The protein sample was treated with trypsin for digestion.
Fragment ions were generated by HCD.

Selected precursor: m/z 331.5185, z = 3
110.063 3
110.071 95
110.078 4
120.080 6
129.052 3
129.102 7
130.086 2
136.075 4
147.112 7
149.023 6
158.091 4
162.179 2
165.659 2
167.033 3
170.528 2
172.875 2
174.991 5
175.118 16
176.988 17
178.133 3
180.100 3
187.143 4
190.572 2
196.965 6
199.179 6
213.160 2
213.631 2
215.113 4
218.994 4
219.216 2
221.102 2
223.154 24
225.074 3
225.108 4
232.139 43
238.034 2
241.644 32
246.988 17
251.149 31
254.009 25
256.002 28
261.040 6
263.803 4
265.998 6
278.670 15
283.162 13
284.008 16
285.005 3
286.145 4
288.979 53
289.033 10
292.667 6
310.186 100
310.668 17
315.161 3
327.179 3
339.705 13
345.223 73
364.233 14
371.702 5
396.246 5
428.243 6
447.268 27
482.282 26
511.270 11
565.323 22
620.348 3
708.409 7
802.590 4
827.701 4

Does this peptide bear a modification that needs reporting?
Yes, it carries oxidation on M4.

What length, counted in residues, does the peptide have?
It has 8 residues.

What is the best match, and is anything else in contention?
HLLM[Oxidation]HLGR
Estimated confidence: very strong, 99%

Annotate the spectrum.
110.07 = H immonium, 158.09 = y1-NH3, 175.12 = y1, 215.11 = y2-NH3, 223.15 = a2, 232.14 = y2, 241.64 = y4++, 251.15 = b2, 283.16 = y5-CH4SO++, 310.19 = p-CH4SO+++, 315.16 = y5++, 339.71 = y6-CH4SO++, 345.22 = y3, 364.23 = b3, 371.70 = y6++, 396.25 = y7-CH4SO++, 428.24 = y7++, 447.27 = b4-CH4SO, 482.28 = y4, 511.27 = b4